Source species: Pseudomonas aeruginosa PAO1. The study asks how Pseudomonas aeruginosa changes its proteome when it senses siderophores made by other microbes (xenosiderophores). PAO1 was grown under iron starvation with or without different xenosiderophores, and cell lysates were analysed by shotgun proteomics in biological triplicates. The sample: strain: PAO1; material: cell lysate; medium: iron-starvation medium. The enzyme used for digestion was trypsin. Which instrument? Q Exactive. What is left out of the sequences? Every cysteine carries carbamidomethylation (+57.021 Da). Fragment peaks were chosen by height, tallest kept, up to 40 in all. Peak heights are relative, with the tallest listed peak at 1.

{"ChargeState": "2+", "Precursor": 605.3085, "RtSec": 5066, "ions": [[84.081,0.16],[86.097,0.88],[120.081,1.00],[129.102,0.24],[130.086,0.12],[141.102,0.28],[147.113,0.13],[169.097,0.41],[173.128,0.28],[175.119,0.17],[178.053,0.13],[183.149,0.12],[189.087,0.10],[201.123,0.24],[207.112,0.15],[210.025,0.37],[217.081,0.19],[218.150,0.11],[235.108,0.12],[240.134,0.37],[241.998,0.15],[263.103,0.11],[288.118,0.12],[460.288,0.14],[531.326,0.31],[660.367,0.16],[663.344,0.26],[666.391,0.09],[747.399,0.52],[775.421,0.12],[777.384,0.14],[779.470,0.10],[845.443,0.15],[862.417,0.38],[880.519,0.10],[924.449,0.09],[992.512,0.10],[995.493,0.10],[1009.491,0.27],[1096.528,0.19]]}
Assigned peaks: y(1) 175.12; y(4) 460.29; y(5) 531.33; y(6) 660.37; y(7) 747.40; y(9) 1009.49; y(10) 1096.53; b(2) 201.12; a(2) 173.13; int. SF-CO 207.11; int. SF 235.11; int. FD 263.10; immonium L/I 86.10; immonium F 120.08
Candidates:
1) LSFDSEATLAR (confidence 0.99)
Mods: none; Chemical formula: C52H84N14O19; Precursor error: -1.0 ppm; Matched intensity: 49%; Protein match: Transaldolase (tal, Q9I047); Species: Pseudomonas aeruginosa
Probably mixed in: SEAFNPDYLR (2+, m/z 606.29): b(2) 217.08; b(3) 288.12; y(5) 663.34; y(6) 777.38; y(8) 995.49